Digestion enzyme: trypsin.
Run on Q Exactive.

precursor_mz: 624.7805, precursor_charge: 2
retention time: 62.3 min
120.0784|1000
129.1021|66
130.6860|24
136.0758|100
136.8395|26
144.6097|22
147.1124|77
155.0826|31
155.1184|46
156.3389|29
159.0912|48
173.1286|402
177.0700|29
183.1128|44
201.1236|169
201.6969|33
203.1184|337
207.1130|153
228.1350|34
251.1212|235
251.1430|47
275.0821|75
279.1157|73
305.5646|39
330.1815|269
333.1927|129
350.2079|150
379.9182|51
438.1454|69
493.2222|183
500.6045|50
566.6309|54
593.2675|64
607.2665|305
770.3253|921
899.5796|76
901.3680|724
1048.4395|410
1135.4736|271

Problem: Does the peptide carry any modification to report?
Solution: Yes. Modification entry: carbamidomethylation on C7.

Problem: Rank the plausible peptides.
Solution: LSFMYNC[Carbamidomethyl]WK
Chance of being right: 0.99
Alternative assignments: none close

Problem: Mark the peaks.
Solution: y1 (147.1124) | y2 (333.1927) | y3 (493.2222) | y4 (607.2665) | y5 (770.3253) | y6 (901.3680) | y7 (1048.4395) | y8 (1135.4736) | b2 (201.1236) | y1-H2O (129.1021) | b2-H2O (183.1128) | b3-H2O (330.1815) | a2 (173.1286) | int FM-CO (251.1212) | int NC[Carbamidomethyl] (275.0821) | int FM (279.1157) | int YNC[Carbamidomethyl] (438.1454) | Imm-F (120.0784) | Imm-Y (136.0758) | Imm-W (159.0912)

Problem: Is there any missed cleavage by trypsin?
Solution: The peptide contains none.

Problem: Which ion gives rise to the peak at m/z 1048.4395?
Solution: That peak, m/z 1048.4395, is y7: the last 7 residues (FMYNCWK), charge 1+.

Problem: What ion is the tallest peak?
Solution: The ion Imm-F accounts for m/z 120.0784: the immonium ion of phenylalanine.

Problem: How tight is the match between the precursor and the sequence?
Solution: A theoretical m/z of 624.7806 puts the error at -0.2 ppm.